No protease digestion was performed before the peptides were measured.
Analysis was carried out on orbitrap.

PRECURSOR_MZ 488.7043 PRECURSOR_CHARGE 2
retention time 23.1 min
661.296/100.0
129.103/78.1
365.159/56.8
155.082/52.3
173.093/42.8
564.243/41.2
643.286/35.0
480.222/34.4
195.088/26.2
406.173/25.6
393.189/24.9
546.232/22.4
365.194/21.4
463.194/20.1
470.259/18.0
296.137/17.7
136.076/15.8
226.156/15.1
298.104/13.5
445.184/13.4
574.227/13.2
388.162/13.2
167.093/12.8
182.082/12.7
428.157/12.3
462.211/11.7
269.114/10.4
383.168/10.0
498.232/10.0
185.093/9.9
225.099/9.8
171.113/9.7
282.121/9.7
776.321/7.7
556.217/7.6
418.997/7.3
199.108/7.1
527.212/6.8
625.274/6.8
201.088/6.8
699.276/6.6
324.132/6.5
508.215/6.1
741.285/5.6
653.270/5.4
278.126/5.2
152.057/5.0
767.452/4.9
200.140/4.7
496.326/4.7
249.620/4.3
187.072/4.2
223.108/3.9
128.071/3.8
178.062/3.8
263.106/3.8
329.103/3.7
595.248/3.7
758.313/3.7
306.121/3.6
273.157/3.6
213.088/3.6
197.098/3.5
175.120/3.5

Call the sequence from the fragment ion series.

The precursor has m/z 488.7043 and charge 2+, which gives a neutral mass of 975.394 Da.

Stepping through the y ions from the C-terminus, beginning from water plus a proton (19.018):
y1 182.082: +163.064 = Y
y2 269.114: +87.032 = S
y3 406.173: +137.059 = H
y4 463.194: +57.021 = G
y5 564.243: +101.049 = T
y6 661.296: +97.053 = P
y7 776.321: +115.025 = D
The gap from the last y ion to the whole peptide (MH+) is 200.08, which corresponds to possibly A + E, or C + P (order not shown)

Together the steps give (200.08 Da)DPTGHSY, with each open stretch written as its mass.

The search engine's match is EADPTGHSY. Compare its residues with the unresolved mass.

- EA: calculated 200.080, observed 200.08
Whole peptide: calculated 975.393 Da, measured 975.394.

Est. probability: 99%
Peak identities:
imm(Y): 136.08
a2: 173.09
y1: 182.08
b2: 201.09
y2: 269.11
internal-TGH-18: 278.13
internal-GHS: 282.12
internal-TGH: 296.14
b3-18: 298.10
internal-TGHS: 383.17
y3-18: 388.16
internal-PTGH: 393.19
y3: 406.17
y4-18: 445.18
y4: 463.19
internal-PTGHS: 480.22
y5-18: 546.23
y5: 564.24
y6-18: 643.29
y6: 661.30
y7-18: 758.31
y7: 776.32